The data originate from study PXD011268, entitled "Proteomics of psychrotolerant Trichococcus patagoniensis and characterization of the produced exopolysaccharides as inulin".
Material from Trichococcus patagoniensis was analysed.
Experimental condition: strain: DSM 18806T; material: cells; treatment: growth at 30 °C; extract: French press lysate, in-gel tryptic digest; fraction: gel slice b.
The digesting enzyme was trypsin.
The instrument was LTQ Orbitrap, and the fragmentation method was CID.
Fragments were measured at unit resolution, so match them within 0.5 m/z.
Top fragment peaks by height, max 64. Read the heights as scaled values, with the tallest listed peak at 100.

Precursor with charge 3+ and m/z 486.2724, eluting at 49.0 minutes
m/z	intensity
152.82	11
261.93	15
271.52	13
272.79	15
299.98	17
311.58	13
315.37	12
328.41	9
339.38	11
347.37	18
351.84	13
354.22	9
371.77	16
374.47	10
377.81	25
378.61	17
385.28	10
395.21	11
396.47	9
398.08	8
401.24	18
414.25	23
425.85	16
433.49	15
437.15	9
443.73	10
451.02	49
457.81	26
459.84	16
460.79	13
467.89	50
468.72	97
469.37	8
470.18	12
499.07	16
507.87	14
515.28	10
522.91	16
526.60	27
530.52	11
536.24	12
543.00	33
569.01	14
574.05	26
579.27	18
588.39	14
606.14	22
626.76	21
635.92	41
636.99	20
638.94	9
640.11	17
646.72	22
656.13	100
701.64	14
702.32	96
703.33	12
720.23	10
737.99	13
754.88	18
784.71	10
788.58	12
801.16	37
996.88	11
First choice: DALNELVQNLTVK 0.99
PTMs: none; Chemical formula: C63H109N17O22; Calculated monoisotopic mass: 1455.7933 Da; Mass error: +1.4 ppm; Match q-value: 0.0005; Taxon: Trichococcus patagoniensis; Order taken from the database: D1-A2, N4-E5, L10-T11, V12-K13
Assignments:
299.98: b3+
328.41: b6++
351.84: y6++
401.24: y7++
457.81: y8++
499.07: b9++
543.00: b5+
574.05: y5+
579.27: y10++
606.14: b11++
635.92: y11++
656.13: b6+ or b12++
702.32: y6+
703.33: y6+ M+1
801.16: y7+